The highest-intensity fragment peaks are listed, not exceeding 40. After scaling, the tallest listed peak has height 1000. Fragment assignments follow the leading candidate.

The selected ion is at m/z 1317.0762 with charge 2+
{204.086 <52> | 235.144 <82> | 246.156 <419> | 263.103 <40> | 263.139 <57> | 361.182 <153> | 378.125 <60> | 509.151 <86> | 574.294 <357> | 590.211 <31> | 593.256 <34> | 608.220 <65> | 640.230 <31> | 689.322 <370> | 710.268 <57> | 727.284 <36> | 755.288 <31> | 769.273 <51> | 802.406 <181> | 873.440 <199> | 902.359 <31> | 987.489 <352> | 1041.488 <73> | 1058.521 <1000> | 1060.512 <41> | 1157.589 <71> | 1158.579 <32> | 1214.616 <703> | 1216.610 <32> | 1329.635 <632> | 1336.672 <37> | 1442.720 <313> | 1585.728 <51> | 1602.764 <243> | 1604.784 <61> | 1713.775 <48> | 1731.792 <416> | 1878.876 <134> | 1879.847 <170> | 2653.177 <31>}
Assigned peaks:
- y2+, 246.156
- y3+, 361.182
- y5+, 574.294
- y6+, 689.322
- y7+, 802.406
- y8+, 873.440
- y9+, 987.489
- y10+, 1058.521
- y11+, 1157.589
- y12+, 1214.616
- y13+, 1329.635
- y14+, 1442.720
- y15+, 1602.764
- y16+, 1731.792
- y17+, 1878.876
- b2+, 263.139
- b5+, 608.220
- b6+, 755.288
- b7+, 902.359
- y10-NH3+, 1041.488
- y15-NH3+, 1585.728
- y16-H2O+, 1713.775
- b5-H2O+, 590.211
- a2+, 235.144
- int. DF, 263.103
- int. YDDD, 509.151
Putative IDs: {"VYDDDFFEC(cam)LDGVANALDNVDAR": 0.99}
Modifications: carbamidomethylation on C9 | Molecular formula: C113H165N29O42S | Monoisotopic mass: 2632.1388 Da | Mass error: -0.3 ppm | Share of listed intensity explained: 89% | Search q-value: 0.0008 | Protein: E1 ubiquitin-activating enzyme (uba1, A0A8M2B975) | Position in protein: 559-581 | Precursor neutral mass: 2632.138 Da | Order taken from the database: V1-Y2, N19-V20, A22-R23

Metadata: Derived from Danio rerio. Conditions of this sample: material: regenerating mandible tissue. The peptides come from proteins digested with trypsin. Instrument | Q Exactive HF. Fragment m/z values are singly charged equivalents where a charge could be assigned, and as recorded otherwise.